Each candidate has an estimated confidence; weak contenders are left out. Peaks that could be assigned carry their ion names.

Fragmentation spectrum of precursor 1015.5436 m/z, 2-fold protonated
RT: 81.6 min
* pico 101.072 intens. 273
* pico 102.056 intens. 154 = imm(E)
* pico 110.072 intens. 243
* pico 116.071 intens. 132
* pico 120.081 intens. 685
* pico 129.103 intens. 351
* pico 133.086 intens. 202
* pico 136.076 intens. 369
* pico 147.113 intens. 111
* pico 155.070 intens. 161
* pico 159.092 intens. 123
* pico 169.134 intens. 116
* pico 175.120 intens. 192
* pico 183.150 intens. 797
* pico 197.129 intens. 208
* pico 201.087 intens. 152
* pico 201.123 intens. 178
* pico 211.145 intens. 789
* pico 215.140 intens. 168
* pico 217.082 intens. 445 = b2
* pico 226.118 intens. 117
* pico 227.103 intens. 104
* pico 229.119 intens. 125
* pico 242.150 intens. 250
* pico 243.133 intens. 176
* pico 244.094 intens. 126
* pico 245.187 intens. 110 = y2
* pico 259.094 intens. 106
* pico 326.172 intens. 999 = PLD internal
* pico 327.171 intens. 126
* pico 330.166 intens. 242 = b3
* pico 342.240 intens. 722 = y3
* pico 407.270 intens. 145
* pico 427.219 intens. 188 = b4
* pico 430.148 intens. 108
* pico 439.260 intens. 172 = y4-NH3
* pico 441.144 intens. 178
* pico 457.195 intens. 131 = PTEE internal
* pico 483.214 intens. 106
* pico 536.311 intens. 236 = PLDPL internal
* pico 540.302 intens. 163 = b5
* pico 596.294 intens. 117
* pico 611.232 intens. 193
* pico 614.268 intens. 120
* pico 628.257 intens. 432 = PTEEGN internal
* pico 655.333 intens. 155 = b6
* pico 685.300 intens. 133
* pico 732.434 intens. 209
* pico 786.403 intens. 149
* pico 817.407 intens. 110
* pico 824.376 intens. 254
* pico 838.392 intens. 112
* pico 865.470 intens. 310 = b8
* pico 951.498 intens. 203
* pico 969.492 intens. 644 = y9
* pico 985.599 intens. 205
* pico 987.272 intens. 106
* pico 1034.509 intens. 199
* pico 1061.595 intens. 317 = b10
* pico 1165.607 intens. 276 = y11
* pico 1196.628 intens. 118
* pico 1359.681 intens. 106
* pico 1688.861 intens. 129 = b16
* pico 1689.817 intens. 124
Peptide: SELPLDPLPVPTEEGNPLL
Conf.: confident
Monoisotopic mass: 2029.0619 Da | Explained intensity: 38% | Cleavages seen: 9 of 18 | Organism: Homo sapiens | Cleavage: one end was not made by the enzyme | Stretches of unproven order: S1-E2, P7-L8, P9-V10, P11-N16

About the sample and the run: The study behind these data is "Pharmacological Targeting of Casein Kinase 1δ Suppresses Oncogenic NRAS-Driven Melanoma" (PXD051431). The sample was obtained from Homo sapiens. Conditions of this sample: strain: SK-MEL-103; material: cells; treatment: bait: FLAG-S-NRAS Q61R; extract: tandem affinity purification (anti-FLAG then S-protein). enzyme=trypsin. Data were collected with HCD fragmentation on Q Exactive.